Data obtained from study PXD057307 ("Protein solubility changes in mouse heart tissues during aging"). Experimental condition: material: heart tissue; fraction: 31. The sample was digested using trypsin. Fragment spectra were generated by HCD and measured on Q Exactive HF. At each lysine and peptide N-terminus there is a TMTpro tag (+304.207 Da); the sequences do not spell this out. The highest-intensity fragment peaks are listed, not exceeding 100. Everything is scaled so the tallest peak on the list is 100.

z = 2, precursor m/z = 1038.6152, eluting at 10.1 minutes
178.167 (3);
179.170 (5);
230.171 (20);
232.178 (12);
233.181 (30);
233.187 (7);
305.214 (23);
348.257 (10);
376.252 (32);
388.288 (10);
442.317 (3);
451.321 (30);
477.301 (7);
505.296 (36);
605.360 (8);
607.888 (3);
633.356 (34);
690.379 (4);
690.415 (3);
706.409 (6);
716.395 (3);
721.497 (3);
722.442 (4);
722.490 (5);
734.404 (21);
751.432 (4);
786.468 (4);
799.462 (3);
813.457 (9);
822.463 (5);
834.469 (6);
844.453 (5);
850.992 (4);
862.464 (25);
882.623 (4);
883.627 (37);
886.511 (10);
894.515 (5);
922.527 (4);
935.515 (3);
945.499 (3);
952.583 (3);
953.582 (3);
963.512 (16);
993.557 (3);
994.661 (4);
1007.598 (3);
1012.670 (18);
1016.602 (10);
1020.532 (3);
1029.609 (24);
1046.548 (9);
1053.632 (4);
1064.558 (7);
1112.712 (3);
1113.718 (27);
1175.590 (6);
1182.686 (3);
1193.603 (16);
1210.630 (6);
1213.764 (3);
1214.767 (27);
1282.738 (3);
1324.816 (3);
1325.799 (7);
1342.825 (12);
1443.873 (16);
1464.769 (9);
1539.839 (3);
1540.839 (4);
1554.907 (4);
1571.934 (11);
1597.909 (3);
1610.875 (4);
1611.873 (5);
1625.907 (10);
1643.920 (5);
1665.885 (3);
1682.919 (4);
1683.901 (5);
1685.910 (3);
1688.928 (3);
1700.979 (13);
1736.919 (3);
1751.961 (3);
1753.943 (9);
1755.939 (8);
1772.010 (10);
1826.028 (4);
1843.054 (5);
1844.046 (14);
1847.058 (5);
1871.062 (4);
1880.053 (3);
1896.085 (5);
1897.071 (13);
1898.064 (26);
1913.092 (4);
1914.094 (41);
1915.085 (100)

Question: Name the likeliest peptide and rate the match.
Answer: AEQTQTTEKK (confidence 0.99)

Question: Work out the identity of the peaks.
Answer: 305.214 -> cleaved tag, 348.257 -> a1+, 376.252 -> b1+, 451.321 -> y1+, 477.301 -> a2+, 505.296 -> b2+, 605.360 -> a3+, 607.888 -> y5++, 633.356 -> b3+, 706.409 -> a4+, 716.395 -> b4-H2O+, 722.442 -> y7++, 734.404 -> b4+, 786.468 -> y8++, 813.457 -> b9++, 834.469 -> a5+, 844.453 -> b5-H2O+, 850.992 -> y9++, 862.464 -> b5+, 883.627 -> y2+, 935.515 -> a6+, 945.499 -> b6-H2O+, 963.512 -> b6+, 994.661 -> y3-H2O+, 1012.670 -> y3+, 1029.609 -> precursor-H2O++, 1046.548 -> b7-H2O+, 1064.558 -> b7+, 1113.718 -> y4+, 1175.590 -> b8-H2O+, 1193.603 -> b8+, 1214.767 -> y5+, 1324.816 -> y6-H2O+, 1325.799 -> y6-NH3+, 1342.825 -> y6+, 1443.873 -> y7+, 1554.907 -> y8-NH3+, 1571.934 -> y8+, 1597.909 -> a9+, 1625.907 -> b9+, 1700.979 -> y9+

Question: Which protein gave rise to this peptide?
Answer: Laminin subunit alpha-4 (Lama4, P97927), residues 1338 to 1347.